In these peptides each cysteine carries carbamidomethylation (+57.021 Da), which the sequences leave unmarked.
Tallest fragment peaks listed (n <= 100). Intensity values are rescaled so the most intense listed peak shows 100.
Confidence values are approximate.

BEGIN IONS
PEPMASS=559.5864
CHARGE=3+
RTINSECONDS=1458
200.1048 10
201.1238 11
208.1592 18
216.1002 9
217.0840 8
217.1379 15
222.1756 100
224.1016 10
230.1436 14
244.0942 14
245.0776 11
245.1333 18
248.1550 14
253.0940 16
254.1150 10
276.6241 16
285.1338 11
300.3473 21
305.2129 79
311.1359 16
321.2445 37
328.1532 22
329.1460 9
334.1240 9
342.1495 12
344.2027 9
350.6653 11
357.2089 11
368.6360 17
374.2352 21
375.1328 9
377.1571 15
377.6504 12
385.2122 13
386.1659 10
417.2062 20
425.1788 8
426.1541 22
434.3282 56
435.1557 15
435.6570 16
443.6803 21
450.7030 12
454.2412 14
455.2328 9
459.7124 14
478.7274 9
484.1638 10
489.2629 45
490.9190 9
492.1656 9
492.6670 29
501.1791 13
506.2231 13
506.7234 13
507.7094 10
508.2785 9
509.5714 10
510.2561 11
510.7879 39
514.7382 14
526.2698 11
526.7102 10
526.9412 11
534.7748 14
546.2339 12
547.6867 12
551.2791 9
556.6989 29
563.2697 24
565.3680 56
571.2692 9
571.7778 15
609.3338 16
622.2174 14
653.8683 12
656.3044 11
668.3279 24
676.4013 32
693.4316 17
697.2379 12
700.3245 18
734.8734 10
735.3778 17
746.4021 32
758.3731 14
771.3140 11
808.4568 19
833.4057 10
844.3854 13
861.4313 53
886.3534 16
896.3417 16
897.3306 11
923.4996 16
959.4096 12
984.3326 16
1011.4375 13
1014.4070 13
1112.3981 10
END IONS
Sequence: K(+4)DHS(ph)DSDDQMLVAK(+4) (confidence 0.95)
Monoisotopic mass: 1675.7364 Da
Share of listed intensity explained: 40%
Bond coverage: 10 of 13
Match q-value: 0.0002
From protein: G patch domain-containing protein 2 (GPATCH2, Q9NW75)
Neutral mass: 1675.737 Da
Residues the ladder does not order: K1-D2, S6-D7, A13-K14
Labelled peaks: y2 (222.1756), y5 (565.3680), y4 (434.3282), y3 (321.2445), y6-NH3 (676.4013), b9^2 (556.6989), b8^2 (492.6670), y10^2 (563.2697), b7-H2O^2 (426.1541), b8-H3PO4^2 (443.6803), y7 (808.4568), y6 (693.4316), b6-H2O^2 (368.6360), b8 (984.3326), b8-H3PO4 (886.3534), b7^2 M+1 (435.6570), b7^2 (435.1557), b10^2 (622.2174), b4-H3PO4 (454.2412), b2-H2O (230.1436), b2 (248.1550), b9-H3PO4 (1014.4070), b3 (385.2122), b9-H2O^2 (547.6867), b6-H3PO4 (656.3044), b5-H3PO4^2 (285.1338), b7-H3PO4 (771.3140), b9 (1112.3981), b7-H3PO4^2 (386.1659), b9-H3PO4^2 (507.7094), b5^2 (334.1240), internal-DQM (375.1328), internal-MLV (344.2027)

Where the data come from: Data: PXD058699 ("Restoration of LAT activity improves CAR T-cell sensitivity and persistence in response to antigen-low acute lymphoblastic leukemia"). Source species: Homo sapiens. Proteolysis was carried out with trypsin. Peptides were fragmented with HCD and the spectra were recorded on Q Exactive HF-X.